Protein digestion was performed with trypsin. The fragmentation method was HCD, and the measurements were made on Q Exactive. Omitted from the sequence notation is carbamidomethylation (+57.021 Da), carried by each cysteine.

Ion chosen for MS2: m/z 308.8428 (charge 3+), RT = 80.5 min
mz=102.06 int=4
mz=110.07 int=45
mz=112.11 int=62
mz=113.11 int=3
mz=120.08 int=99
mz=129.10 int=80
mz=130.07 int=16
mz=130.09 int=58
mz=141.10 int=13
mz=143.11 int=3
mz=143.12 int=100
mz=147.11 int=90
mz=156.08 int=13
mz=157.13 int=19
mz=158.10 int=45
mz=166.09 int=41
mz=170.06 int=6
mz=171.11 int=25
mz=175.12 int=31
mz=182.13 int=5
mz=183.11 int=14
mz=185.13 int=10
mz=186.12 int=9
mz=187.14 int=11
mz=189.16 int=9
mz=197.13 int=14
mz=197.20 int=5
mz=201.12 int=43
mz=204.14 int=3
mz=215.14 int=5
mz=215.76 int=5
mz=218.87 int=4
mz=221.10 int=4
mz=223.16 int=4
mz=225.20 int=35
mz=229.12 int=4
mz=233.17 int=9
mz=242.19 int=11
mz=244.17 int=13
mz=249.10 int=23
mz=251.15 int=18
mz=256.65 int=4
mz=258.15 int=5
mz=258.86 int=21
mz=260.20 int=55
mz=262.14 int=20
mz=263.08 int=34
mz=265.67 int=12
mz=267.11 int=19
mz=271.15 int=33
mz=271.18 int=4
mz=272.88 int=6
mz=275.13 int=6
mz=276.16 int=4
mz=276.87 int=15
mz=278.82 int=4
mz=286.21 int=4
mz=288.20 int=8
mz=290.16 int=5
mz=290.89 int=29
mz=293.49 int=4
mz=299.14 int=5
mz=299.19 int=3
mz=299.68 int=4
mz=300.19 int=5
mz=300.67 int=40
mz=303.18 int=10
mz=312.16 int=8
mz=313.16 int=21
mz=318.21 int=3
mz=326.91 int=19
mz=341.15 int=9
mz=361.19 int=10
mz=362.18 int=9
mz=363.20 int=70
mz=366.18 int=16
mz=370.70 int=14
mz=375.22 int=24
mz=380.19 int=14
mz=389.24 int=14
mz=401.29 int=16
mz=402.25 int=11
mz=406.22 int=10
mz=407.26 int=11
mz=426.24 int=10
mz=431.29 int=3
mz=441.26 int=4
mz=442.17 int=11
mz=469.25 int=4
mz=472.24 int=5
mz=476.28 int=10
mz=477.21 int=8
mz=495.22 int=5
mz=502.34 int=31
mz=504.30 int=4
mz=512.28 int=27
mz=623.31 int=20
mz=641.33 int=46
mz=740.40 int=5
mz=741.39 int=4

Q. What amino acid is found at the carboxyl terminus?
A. Lysine, symbol K.

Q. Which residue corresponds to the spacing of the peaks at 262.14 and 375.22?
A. The residue matching the gap of 113.08 is leucine or isoleucine (L/I), residue mass 113.08.

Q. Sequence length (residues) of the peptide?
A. Length: 8 residues.

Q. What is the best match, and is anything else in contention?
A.
1. IAVEHLDK [99%]

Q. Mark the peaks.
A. imm(E) = 102.06, imm(H) = 110.07, y1-18 = 129.10, y1-17 = 130.09, y1 = 147.11, a2 = 157.13, b2 = 185.13, y4^2 = 256.65, y2 = 262.14, y5-18^2 = 312.16, y6-17^2 = 362.18, int VEH = 366.18, y6^2 = 370.70, y3 = 375.22, int EHL = 380.19, y7^2 = 406.22, int EHLD = 495.22, y4 = 512.28, y5-18 = 623.31, y5 = 641.33, y6 = 740.40

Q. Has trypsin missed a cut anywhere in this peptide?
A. No.

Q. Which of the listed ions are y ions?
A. y1, y2, y3, y4, y5, y6 and y7.